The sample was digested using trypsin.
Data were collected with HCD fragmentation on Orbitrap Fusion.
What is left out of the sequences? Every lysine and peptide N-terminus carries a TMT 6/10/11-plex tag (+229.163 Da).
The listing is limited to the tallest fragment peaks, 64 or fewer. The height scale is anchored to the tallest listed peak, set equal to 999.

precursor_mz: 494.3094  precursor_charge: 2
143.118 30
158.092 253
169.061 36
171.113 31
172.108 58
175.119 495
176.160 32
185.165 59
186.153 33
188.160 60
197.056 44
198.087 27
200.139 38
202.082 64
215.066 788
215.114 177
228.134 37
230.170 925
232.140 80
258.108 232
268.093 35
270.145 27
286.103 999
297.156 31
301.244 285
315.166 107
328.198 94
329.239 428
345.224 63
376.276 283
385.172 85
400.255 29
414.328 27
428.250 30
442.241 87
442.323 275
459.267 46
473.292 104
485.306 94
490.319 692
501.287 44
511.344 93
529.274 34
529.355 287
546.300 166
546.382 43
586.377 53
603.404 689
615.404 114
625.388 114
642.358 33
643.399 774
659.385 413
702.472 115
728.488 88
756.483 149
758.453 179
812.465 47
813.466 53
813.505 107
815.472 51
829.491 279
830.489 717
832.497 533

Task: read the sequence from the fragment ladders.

Neutral precursor mass: 986.604 Da, from m/z 494.3094 at charge 2+.

y series, read from the C-terminus, beginning at water plus a proton (19.018):
y1 175.119: +156.101 = R
y3 345.224: +170.105 = a gap, perhaps A + V, or G + L/I
y4 459.267: +114.043 = N
y5 546.300: +87.033 = S
y6 659.385: +113.085 = L/I
Gap from the last y ion to MH+: 328.23 = V with the terminal +229.16

b ions, from the N-terminus, starting at a proton (1.007):
b1 329.239: +328.232 = V with the terminal +229.16
b2 442.323: +113.084 = L/I
b3 529.355: +87.032 = S
b4 643.399: +114.044 = N
b6 813.505: +170.106 = a gap, perhaps A + V, or G + L/I
From the end of the b ladder to the whole peptide (MH+, less water): 156.10 = R

What the steps support is VLSN[gap 170.106]R; they leave the rest open. Each L may be isoleucine.

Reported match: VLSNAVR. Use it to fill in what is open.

Gap 170.106 -> AV (170.106)
Its calculated mass is 986.608 Da, and the precursor gives 986.604.

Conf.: fairly high, 95%
Fragment annotation: 230.170: whole tag; 643.399: b4; 175.119: y1; 329.239: b1; 659.385: y6; 529.355: b3; 301.244: a1; 442.323: b2; 158.092: y1-NH3; 546.300: y5; 615.404: a4; 625.388: b4-H2O; 315.166: int(LSN); 813.505: b6; 485.306: precursor-H2O^2; 328.198: y3-NH3; 511.344: b3-H2O; 442.241: y4-NH3; 345.224: y3; 459.267: y4; 529.274: y5-NH3; 642.358: y6-NH3; 297.156: int(LSN-H2O); 414.328: a2